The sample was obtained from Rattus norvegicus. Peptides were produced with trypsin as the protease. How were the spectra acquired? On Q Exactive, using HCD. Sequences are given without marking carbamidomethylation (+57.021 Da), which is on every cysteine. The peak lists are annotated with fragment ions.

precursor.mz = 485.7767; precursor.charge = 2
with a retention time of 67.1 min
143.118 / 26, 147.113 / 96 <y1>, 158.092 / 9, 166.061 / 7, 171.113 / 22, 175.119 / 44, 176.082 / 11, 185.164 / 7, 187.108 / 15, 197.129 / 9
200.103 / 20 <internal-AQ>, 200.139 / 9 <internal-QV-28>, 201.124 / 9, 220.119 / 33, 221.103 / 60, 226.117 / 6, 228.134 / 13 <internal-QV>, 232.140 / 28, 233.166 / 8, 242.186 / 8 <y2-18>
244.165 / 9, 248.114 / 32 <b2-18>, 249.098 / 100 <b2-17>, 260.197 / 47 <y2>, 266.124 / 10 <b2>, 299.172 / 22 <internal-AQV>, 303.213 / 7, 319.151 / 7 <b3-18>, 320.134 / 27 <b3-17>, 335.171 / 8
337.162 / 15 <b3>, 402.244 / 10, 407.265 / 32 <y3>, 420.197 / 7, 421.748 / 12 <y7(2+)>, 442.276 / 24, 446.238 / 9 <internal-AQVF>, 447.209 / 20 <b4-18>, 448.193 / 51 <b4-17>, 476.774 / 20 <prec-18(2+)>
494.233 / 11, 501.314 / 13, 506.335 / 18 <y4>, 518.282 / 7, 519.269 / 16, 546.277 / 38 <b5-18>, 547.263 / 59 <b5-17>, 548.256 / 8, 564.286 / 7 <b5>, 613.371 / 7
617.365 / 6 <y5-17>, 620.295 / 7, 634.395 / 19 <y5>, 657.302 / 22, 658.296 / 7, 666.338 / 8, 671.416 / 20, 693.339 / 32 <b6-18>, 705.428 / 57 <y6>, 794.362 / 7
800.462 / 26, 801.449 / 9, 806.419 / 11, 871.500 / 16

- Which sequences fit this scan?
  1. QHAQVFLK | 0.99

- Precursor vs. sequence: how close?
  The calculated m/z is 485.7771, so the error is -0.8 ppm.

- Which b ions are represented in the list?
  b2, b3 and b5.